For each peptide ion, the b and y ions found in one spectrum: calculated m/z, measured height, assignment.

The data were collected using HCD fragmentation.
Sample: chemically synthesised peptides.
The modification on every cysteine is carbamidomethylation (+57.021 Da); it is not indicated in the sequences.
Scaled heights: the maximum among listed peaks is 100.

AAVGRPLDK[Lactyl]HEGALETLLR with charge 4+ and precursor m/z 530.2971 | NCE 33
143.081:42 <b2>;
175.119:33 <y1>;
201.147:1 <y3++>;
242.150:4 <b3>;
288.203:31 <y2>;
401.287:26 <y3>;
455.272:4 <b5>;
502.335:75 <y4>;
559.309:9 <b10++>;
569.814:19 <y10++>;
607.339:3 <y15+++>;
623.831:13 <b11++>;
626.346:29 <y16+++>;
631.377:48 <y5>;
652.341:48 <b12++>;
659.369:100 <y17+++>;
669.872:44 <y11++>;
683.048:34 <y18+++>;
687.860:47 <b13++>;
727.386:2 <y12++>;
744.402:5 <b14++>;
744.461:25 <y6>;
780.436:11 <b8>;
808.923:9 <b15++>;
815.499:18 <y7>;
832.454:14 <y14++>;
859.447:1 <b16++>;
872.520:98 <y8>;
910.505:4 <y15++>;
939.016:7 <y16++>;
980.552:7 <b9>;
1001.563:72 <y9>;
1117.611:1 <b10>;
1138.621:8 <y10>

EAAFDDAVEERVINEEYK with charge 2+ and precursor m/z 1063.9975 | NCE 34
147.113:66 <y1>;
201.087:65 <b2>;
272.124:62 <b3>;
310.176:100 <y2>;
439.219:20 <y3>;
682.304:28 <y5>;
795.388:12 <y6>;
797.391:31 <y13++>;
963.958:12 <y16++>;
999.476:36 <y17++>;
1179.600:46 <y9>;
1308.643:43 <y10>;
1407.711:41 <y11>;
1445.691:16 <b13>;
1478.749:35 <y12>;
1559.734:16 <b14>;
1593.776:23 <y13>;
1708.802:27 <y14>;
1817.819:19 <b16>;
1855.871:24 <y15>

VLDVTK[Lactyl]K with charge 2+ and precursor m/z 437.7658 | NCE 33
147.113:17 <y1>;
213.160:22 <b2>;
274.176:2 <y4++>;
328.187:11 <b3>;
347.229:53 <y2>;
448.277:49 <y3>;
547.345:29 <y4>;
662.372:100 <y5>;
775.456:31 <y6>

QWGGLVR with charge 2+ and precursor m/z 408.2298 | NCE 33
175.119:35 <y1>;
274.187:10 <y2>;
344.200:1 <y6++>;
387.271:6 <y3>;
444.293:10 <y4>;
501.314:100 <y5>;
687.394:10 <y6>

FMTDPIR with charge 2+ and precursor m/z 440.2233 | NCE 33
175.119:25 <y1>;
279.116:5 <b2>;
288.203:1 <y2>;
385.256:100 <y3>;
500.283:6 <y4>;
601.330:39 <y5>;
732.371:14 <y6>